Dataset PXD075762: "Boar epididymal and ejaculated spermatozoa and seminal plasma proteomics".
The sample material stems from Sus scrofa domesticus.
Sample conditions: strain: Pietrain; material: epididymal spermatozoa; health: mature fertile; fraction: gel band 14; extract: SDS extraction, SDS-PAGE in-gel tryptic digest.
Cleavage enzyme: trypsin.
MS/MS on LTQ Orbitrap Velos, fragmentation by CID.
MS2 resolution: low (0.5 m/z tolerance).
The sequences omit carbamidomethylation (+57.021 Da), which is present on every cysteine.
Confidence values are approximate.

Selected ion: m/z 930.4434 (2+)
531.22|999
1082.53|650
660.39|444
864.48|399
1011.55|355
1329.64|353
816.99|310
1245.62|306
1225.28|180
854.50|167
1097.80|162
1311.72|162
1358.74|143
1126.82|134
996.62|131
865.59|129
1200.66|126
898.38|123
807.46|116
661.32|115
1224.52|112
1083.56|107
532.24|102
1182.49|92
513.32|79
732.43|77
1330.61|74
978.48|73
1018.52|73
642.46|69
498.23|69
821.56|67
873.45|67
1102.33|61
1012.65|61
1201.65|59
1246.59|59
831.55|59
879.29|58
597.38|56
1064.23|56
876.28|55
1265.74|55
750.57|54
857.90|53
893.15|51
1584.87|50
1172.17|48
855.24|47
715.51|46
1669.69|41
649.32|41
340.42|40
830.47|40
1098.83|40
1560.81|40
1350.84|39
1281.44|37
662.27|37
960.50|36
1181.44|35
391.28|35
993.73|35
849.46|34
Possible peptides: {"VTVSDLYAM[+15.9949]GFEPSATR": "secure, 99%"}
Molecular formula: C81H126N20O28S | Calculated mass: 1858.8771 Da | Precursor error: -2.6 ppm | Intensity explained: 69% | Cleavages seen: 11 of 16 | Order not fixed by the main ion series: V1-T2, S4-D5, P13-A15, T16-R17
Marked peaks: 531.22 y5, 660.39 y6, 807.46 y7, 864.48 y8, 1011.55 y9, 1082.53 y10, 1245.62 y11, 1358.74 y12, 1560.81 y14, 830.47 y15(2+), 849.46 b8, 996.62 b9, 1200.66 b11, 1329.64 b12, 1584.87 b15, 513.32 y5-18, 642.46 y6-18, 597.38 b6-18, 831.55 b8-18, 978.48 b9-18, 1182.49 b11-18, 1311.72 b12-18, 750.57 a7, 532.24 y5+i, 661.32 y6+i, 865.59 y8+i, 1012.65 y9+i, 1083.56 y10+i, 1201.65 b11+i, 1246.59 y11+i, 1330.61 b12+i